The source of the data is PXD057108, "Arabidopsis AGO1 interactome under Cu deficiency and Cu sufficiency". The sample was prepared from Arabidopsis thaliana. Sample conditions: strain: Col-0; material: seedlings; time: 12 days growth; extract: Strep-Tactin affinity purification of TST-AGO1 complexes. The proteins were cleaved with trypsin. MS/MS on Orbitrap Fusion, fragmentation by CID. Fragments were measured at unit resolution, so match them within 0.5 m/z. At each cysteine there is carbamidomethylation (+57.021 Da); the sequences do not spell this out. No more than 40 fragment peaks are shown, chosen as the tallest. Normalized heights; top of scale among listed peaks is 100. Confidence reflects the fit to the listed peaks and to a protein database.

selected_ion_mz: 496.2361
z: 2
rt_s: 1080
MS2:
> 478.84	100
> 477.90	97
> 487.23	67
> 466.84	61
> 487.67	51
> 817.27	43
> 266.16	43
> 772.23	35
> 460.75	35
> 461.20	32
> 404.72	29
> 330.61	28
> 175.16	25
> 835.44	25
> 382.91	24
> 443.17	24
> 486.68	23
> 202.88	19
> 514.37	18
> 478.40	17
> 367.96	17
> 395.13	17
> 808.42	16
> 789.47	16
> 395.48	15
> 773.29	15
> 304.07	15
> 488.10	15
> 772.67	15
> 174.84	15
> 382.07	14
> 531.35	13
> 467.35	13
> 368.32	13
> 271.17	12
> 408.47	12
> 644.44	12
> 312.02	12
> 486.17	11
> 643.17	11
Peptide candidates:
* AMEEARER 0.99
Chemical formula: C38H66N14O15S; Calculated monoisotopic mass: 990.4553 Da; Mass error: +2.4 ppm; Backbone bonds with an ion: 5 of 7; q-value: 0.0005; Precursor neutral mass: 990.458 Da
Assigned peaks:
mz,ion
531.35,y4
266.16,y4++
330.61,y5++
789.47,y6
395.13,y6++
460.75,y7++
202.88,b2
461.20,b4
817.27,b7
175.16,y1 or a2
304.07,y2 or a3
443.17,b4-H2O or y3-NH3
514.37,b5-H2O or y4-NH3
487.23,prec-H2O++